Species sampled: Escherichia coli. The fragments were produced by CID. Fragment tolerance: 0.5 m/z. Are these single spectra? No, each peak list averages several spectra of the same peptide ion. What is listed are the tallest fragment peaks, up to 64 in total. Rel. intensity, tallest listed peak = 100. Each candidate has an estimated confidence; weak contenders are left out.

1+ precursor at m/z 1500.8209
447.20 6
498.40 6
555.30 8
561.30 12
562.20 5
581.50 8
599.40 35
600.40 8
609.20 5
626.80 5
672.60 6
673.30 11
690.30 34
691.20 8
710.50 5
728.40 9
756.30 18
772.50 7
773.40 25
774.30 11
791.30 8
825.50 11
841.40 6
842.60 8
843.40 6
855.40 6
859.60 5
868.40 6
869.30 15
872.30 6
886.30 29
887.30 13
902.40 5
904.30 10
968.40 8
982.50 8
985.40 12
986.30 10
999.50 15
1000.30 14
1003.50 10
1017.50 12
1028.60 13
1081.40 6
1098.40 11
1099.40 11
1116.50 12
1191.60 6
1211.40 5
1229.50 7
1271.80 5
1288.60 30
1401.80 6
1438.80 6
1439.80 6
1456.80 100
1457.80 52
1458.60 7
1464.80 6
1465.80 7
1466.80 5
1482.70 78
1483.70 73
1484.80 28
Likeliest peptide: VIPYWNETILPR, 99%
Modified residues: none
Elemental formula: C72H109N17O18
Share of listed intensity explained: 29%
Bonds covered: 9 of 11
Species: Escherichia coli
Order not shown by the fragments: L10-R12
Annotation: y5 (599.40), y5+i (600.40), y6 (728.40), b6 (773.40), b6+i (774.30), y7 (842.60), y7+i (843.40), b8-H2O (985.40), b8 (1003.50), y8 (1028.60), b9 (1116.50), y9 (1191.60), y10 (1288.60), y11 (1401.80), p-H2O (1482.70)